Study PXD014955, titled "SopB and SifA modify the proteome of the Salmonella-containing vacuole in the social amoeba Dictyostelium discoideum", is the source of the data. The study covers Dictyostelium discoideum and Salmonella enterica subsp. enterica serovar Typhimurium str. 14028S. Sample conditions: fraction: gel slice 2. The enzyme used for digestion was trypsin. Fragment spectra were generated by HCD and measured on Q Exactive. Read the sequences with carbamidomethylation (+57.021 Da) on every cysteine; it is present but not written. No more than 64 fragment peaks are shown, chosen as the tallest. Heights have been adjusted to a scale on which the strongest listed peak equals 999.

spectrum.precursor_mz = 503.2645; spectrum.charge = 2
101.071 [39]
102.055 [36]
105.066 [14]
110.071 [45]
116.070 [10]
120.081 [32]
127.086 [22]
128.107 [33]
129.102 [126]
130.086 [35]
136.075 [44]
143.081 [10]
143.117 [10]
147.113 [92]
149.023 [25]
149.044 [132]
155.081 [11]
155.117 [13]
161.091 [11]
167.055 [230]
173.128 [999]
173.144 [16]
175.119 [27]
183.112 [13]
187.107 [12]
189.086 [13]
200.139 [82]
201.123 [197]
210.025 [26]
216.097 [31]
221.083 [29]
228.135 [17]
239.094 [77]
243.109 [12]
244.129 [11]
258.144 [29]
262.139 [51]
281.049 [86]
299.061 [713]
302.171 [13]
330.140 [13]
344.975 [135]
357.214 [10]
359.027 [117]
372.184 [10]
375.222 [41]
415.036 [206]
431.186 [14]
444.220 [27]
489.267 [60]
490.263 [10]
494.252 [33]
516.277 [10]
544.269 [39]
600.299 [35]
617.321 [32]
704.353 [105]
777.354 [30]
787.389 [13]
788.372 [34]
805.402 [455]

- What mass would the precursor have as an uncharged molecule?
  The value is 1004.514 Da, the product of (m/z − 1.00728) and 2.

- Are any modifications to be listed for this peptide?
  No, none.

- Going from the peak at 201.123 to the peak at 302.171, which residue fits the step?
  The gap amounts to 101.048; the matching residue is threonine (T) at residue mass 101.048.

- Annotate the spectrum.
  147.113 = y1 +K, 262.139 = y2 +D, 375.222 = y3 +L, 489.267 = y4 +N, 617.321 = y5 +Q, 704.353 = y6 +S, 805.402 = y7 +T, 201.123 = b2 +SI, 302.171 = b3 +T, 129.102 = y1-H2O, 130.086 = y1-NH3, 244.129 = y2-H2O, 357.214 = y3-H2O, 600.299 = y5-NH3, 787.389 = y7-H2O, 788.372 = y7-NH3, 183.112 = b2-H2O, 173.128 = a2, 494.252 = p-H2O^2, 161.091 = int(TS-CO), 189.086 = int(TS), 200.139 = int(NL-CO), 216.097 = int(SQ), 228.135 = int(NL), 243.109 = int(QN), 330.140 = int(SQN), 431.186 = int(TSQN), 101.071 = imm Q

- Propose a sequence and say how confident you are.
  * SITSQNLDK - firm